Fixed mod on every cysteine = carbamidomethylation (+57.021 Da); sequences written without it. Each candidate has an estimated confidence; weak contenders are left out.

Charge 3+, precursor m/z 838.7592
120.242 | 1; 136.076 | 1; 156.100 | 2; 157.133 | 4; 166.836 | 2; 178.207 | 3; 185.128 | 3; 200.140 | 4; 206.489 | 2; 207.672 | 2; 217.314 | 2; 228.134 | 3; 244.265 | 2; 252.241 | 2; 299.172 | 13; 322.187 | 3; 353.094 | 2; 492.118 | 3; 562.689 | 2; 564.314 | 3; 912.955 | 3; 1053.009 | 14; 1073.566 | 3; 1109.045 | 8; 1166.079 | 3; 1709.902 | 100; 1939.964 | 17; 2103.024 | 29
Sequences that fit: {"ALNLYDDPNTAPRPPLSDIEFR": "very likely, 90%"}
PTMs: none
Calculated mass: 2513.2551 Da
Bonds covered: 9 of 21
Precursor neutral mass: 2513.256 Da
Residues the ladder does not order: A1-L2, P8-R13, P14-D18, I19-E20, F21-R22
Fragment assignments:
322.187,y2 +FR
564.314,y4 +IE
1073.566,y9
1709.902,y15
912.955,y16²⁺ +D
1939.964,y17 +D
2103.024,y18 +Y
185.128,b2 +AL
299.172,b3 +N
157.133,a2
200.140,int. LN-CO
228.134,int. LN
136.076,immonium Y

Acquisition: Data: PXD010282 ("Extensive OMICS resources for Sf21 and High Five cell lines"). Species in the dataset: Spodoptera frugiperda and Trichoplusia ni. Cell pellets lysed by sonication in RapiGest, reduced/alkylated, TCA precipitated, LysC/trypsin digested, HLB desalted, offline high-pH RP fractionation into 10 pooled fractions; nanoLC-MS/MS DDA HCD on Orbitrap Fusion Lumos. Recorded for this sample: strain: High Five; material: cells; extract: tryptic peptides, high pH reversed-phase prefractionated; method: MaxQuant Andromeda peak list, HCD FTMS. The proteins were cleaved with trypsin. Processing: isotope clusters collapsed and converted to charge 1; other peaks left as measured.